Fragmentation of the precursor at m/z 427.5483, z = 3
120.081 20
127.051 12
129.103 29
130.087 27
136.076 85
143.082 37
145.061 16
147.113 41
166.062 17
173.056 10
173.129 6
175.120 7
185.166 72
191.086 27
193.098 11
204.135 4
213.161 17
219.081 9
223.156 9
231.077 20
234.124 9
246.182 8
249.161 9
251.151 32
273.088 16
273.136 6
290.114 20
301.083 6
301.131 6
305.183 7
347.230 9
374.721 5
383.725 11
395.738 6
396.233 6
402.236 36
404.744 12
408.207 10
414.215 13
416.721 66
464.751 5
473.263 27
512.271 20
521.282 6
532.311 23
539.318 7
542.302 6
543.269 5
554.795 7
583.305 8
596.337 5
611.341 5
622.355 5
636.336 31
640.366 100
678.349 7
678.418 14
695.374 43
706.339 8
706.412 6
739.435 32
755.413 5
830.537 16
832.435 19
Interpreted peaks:
147.11  y1
246.18  y2
347.23  y3
532.31  y5
695.37  y6
832.44  y7
416.72  y7 2+
473.26  y8 2+
554.80  y9 2+
583.31  y10 2+
173.06  b2
129.10  y1-H2O
130.09  y1-NH3
678.35  y6-NH3
408.21  y7-NH3 2+
464.75  y8-NH3 2+
145.06  a2
414.22  internal YIH
136.08  imm. Y
Top hit: DGYIHYGQTVK
Match probability: 99%
Alternative assignments: none
PTMs: none; Chemical formula: C58H85N15O18; Calculated mass: 1279.6197 Da; Explained intensity: 38%; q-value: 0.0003; From protein: Recombining binding protein suppressor of hairless (RBPJ, Q06330); Species: Homo sapiens; Measured neutral mass: 1279.623 Da

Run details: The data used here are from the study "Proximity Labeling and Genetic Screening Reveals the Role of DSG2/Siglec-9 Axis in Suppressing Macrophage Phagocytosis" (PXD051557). The analysed material came from Homo sapiens. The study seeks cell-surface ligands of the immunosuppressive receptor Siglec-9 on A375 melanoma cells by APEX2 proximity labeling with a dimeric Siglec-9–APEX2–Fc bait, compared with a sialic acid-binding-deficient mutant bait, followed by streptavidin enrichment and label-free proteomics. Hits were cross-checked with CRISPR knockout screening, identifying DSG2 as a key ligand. Recorded for this sample: strain: A375 melanoma cell line; material: cells; extract: streptavidin enrichment of biotinylated proteins. Digestion was done with trypsin. Instrument: Q Exactive (fragmentation by HCD).